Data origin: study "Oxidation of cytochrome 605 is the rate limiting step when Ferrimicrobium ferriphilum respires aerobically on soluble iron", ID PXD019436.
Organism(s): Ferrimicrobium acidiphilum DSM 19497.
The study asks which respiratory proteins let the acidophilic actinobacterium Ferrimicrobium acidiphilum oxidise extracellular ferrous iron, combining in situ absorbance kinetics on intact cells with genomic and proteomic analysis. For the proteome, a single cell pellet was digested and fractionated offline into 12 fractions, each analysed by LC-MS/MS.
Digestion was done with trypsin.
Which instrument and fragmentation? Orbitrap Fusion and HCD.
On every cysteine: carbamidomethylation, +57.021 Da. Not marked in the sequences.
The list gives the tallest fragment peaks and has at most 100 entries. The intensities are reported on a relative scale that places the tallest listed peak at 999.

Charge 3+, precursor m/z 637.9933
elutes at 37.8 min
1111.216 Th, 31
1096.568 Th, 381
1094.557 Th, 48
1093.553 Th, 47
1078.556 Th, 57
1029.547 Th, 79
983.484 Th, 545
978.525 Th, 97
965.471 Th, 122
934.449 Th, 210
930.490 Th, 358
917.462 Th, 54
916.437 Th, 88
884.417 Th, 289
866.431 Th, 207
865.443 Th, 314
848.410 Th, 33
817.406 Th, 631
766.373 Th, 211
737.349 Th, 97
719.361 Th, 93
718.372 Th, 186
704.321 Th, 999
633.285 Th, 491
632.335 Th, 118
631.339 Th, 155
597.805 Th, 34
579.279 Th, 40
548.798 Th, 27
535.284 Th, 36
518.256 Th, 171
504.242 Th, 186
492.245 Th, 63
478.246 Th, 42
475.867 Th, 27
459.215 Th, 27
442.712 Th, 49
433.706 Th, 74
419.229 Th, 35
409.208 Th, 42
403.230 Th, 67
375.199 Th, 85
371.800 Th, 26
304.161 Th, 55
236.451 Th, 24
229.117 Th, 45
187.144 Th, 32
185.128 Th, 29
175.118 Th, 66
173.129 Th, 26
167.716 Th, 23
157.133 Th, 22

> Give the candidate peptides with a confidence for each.
- SIDHLAEVLDTSLDVER (prob. 99%)

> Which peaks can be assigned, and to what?
y1 = 175.118, y2 = 304.161, y3 = 403.230, y4 = 518.256, y5 = 631.339, y6 = 718.372, y8 = 934.449, b7 = 766.373, b8 = 865.443, b9 = 978.525, b10 = 1093.553, b11 2+ = 597.805, y8-H2O = 916.437, y8-NH3 2+ = 459.215, a2 = 173.129, b10 iso1 = 1094.557

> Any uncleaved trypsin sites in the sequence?
No, none.

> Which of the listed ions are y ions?
y1, y2, y3, y4, y5, y6 and y8.

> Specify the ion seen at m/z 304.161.
You are looking at y2 at m/z 304.161, which corresponds to the last 2 residues (ER), charge 1+.